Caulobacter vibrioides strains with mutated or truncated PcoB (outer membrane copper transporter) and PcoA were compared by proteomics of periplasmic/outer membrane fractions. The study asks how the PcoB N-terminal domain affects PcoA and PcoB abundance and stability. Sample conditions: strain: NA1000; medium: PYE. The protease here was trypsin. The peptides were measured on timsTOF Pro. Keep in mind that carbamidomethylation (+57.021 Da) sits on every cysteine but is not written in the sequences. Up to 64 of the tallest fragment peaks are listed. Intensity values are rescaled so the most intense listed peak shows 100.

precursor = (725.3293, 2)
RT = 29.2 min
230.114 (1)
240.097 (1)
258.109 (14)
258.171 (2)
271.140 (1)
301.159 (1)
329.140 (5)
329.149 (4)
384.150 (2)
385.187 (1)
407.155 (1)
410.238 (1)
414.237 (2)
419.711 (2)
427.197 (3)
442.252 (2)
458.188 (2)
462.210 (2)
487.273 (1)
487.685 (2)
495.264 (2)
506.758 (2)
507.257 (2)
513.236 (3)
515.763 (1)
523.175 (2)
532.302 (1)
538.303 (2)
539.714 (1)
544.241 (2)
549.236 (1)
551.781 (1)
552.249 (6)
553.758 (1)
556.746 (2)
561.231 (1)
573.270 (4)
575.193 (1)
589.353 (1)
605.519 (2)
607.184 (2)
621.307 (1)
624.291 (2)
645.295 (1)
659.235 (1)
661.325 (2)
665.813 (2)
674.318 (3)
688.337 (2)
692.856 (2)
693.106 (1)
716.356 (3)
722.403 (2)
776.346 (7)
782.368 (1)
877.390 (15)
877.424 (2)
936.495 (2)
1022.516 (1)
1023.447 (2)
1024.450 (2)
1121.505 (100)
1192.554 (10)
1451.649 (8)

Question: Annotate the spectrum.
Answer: 661.325 is y5; 776.346 is y6 +D; 877.390 is y7 +T; 1024.450 is y8 +F; 1121.505 is y9 +P; 1192.554 is y10 +A; 258.109 is b3 +ADA; 329.149 is b4 +A; 573.270 is b6 +PF; 674.318 is b7 +T; 552.249 is y9-H2O²⁺; 240.097 is b3-H2O; 230.114 is a3

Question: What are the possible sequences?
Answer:
- ADAAPFTDEEIDR: 0.99

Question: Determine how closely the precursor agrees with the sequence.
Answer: The error is +1.4 ppm, given a calculated m/z of 725.3283.